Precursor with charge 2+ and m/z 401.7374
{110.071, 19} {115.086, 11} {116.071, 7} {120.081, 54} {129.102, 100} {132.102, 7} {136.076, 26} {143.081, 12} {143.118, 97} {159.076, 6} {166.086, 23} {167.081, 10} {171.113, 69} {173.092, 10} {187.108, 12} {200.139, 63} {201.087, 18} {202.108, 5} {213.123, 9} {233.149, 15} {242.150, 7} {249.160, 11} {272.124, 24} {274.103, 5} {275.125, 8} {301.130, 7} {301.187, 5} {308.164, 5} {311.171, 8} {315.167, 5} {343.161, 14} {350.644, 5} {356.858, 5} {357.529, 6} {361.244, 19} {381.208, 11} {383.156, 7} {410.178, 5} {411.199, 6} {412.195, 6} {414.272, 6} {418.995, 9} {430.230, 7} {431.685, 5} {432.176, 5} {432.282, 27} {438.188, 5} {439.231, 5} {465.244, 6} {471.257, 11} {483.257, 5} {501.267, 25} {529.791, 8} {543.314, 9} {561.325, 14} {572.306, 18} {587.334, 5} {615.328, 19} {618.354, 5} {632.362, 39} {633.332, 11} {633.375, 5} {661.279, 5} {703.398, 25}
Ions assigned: 132.10 is y1; 233.15 is y2; 361.24 is y3; 432.28 is y4; 561.33 is y5; 632.36 is y6; 703.40 is y7; 171.11 is b2; 242.15 is b3; 414.27 is y4-H2O; 543.31 is y5-H2O; 143.12 is a2; 272.12 is internal AAE; 301.19 is internal AKT; 343.16 is internal AAEA; 430.23 is internal EAKT
Top candidate: VAAEAKTI, probability 0.99
Modifications: none | Monoisotopic mass: 801.4596 Da | Matched intensity: 38% | Bonds covered: 7 of 7 | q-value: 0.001 | Protein: Rapamycin-insensitive companion of mTOR (RICTOR, Q6R327) | Protein positions: 369-376 | Observed mass: 801.460 Da

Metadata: The sample was obtained from Homo sapiens. The study maps HLA class I peptides presented by primary hepatocytes isolated from liver tissue of patients with HBV infection and/or hepatocellular carcinoma, to find HBV-derived and tumour-associated antigen peptides for immunotherapy. Hepatocytes from tumour-free and tumour tissues were isolated without perfusion, HLA-I complexes were immunoprecipitated, and the eluted peptides were identified by LC-MS/MS. Sample conditions: extract: HLA-I bound peptides (immunoprecipitation). These peptides were analyzed without prior protease digestion. The peptide ions were fragmented by HCD; the mass spectrometer was Orbitrap Fusion Lumos.